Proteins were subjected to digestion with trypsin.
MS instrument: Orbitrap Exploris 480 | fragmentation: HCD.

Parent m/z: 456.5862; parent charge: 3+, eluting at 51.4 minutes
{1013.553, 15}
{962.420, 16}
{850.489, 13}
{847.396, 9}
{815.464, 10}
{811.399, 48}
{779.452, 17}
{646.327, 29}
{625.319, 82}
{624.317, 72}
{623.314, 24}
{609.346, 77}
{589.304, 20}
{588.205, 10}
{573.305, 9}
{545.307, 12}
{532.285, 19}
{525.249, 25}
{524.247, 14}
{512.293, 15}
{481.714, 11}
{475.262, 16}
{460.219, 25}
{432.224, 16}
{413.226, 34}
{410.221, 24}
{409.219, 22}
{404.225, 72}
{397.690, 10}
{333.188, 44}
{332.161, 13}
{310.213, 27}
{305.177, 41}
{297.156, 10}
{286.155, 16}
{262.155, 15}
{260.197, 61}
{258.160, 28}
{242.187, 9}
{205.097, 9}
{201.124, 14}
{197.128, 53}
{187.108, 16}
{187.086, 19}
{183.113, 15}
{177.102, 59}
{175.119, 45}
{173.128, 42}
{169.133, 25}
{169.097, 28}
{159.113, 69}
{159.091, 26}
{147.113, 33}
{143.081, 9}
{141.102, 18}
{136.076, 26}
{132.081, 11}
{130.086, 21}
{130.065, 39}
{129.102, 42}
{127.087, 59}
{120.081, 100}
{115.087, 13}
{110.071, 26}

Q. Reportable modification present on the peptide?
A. None.

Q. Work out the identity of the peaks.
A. 110.071: Imm-H, 136.076: Imm-Y, 159.113: a2, 169.097: b2-H2O, 175.119: y1, 187.108: b2, 305.177: y5^2+, 310.213: internal IPV, 332.161: internal PAY, 413.226: y3, 460.219: internal PAYAG, 512.293: y4, 573.305: internal PAYAGI, 589.304: b6, 609.346: y5, 779.452: y7, 850.489: y8, 1013.553: y9

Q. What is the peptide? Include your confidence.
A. SVPAYAGIPVTHR
Assignment confidence: confident, 99%
Runners-up: nothing close

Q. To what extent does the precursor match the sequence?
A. The error is +0.8 ppm, given a calculated m/z of 456.5859.

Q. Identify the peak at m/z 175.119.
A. For m/z 175.119, the assignment is y1: the last residue (R), charge 1+.

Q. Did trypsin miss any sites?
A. None.